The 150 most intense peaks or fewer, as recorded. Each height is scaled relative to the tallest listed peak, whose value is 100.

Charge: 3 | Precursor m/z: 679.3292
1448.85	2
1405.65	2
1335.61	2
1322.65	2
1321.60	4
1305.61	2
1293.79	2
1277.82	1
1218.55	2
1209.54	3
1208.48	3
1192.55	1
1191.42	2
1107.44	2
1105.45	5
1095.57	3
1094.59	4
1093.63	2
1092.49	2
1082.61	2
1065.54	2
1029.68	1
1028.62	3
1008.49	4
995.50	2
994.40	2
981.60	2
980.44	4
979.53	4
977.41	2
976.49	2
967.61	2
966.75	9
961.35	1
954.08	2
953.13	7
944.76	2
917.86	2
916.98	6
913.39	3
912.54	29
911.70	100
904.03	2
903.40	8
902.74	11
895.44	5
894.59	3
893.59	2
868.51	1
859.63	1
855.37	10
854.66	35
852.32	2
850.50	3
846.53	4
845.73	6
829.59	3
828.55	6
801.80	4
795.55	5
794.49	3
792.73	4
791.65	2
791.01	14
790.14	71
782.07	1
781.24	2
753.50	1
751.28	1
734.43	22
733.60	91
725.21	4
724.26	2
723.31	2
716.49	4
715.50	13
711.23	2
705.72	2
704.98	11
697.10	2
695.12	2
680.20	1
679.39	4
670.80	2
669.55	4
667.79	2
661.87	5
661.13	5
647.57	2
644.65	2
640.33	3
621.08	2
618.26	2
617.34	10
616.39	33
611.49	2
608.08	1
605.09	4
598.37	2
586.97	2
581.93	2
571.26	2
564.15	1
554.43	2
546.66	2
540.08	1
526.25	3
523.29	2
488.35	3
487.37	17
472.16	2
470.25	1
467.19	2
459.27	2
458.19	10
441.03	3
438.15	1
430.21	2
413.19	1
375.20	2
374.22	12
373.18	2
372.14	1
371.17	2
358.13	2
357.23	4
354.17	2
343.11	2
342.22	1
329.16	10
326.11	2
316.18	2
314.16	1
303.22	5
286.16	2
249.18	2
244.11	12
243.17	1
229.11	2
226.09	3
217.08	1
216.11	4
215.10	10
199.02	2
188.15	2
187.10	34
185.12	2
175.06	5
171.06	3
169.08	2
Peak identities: y17(2+) (911.70) | y14(2+) (733.60) | y15(2+) (790.14) | y16(2+) (854.66) | a2 (187.10) | y6 (616.39) | y5 (487.37) | y7 (715.50) | y5(2+) (244.11) | y4 (374.22) | y17-18(2+) (902.74) | y13(2+) (704.98) | b4 (458.19) | b2 (215.10) | b3 (329.16) | y6+i (617.34) | y8 (828.55) | y3 (303.22) | y1 (175.06) | b10 (1105.45) | y12(2+) (669.55) | y7+i (716.49) | y4-17 (357.23) | b12 (1321.60) | y5+i (488.35) | b11 (1208.48) | y8+i (829.59) | b4+i (459.27) | y6-18 (598.37) | y4+i (375.20) | b12+i (1322.65)
Top candidate: DVNEIGACRM[Oxidation]CLVEIAGAR (0.99)
Mods: oxidation on M10
Molecular formula: C82H142N26O28S3
Explained intensity: 60%
Backbone bonds with an ion: 14 of 18
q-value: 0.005
Order not shown by the fragments: D1-V2, C8-M10, G17-A18

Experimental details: Conditions of this sample: organism: enrichment culture (Acetobacterium wieringae and Comamonas sp.); material: cells; medium: H2/bicarbonate minimal medium; treatment: isoprene; time: 10 days. The digestion used trypsin. Mass spectrometer: Orbitrap Fusion Lumos. Fragmentation method: HCD. Fragment tolerance: 0.5 m/z.